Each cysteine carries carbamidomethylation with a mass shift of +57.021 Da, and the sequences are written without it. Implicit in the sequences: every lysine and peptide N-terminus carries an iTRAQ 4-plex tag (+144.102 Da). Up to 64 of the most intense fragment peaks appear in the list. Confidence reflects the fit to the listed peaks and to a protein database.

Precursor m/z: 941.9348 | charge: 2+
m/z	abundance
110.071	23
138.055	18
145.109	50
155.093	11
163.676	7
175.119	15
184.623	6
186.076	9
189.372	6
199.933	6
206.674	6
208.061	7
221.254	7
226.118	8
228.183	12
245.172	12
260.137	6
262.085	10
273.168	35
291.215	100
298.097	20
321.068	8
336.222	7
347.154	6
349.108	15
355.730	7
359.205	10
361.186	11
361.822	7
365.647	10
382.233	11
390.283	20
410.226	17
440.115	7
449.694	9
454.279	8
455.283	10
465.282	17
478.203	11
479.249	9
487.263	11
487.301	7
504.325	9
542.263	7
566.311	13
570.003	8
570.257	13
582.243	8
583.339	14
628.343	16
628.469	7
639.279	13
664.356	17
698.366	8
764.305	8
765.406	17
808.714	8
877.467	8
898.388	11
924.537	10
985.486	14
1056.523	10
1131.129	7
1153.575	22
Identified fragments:
y1 291.215
y2 390.283
y3 504.325
y4 664.356
y5 765.406
y7 985.486
y8 1056.523
y9 1153.575
b1 273.168
b2 410.226
b3 570.257
b6^2 449.694
b7^2 478.203
y3-NH3 487.301
a1 245.172
a2 382.233
a3 542.263
internal PAG 226.118
internal TC 262.085
internal HC 298.097
internal CC 321.068
Imm-H 110.071
tag ion 145.109
Best hit: QHCCPAGYTCNVK, 99%
Molecular formula: C72[13C]6H123N23[15N]2O23S3; Calculated monoisotopic mass: 1881.8528 Da; Error: +1.2 ppm; Matched intensity: 54%; Bonds covered: 12 of 12; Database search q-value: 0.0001

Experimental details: The sample under study is from Mus musculus. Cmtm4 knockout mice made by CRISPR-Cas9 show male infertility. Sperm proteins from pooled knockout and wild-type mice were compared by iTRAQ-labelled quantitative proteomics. Experimental condition: material: sperm; itraq mix: Cmtm4 knockout and wild type. Cleaved with trypsin. Mass spectrometer used: Q Exactive.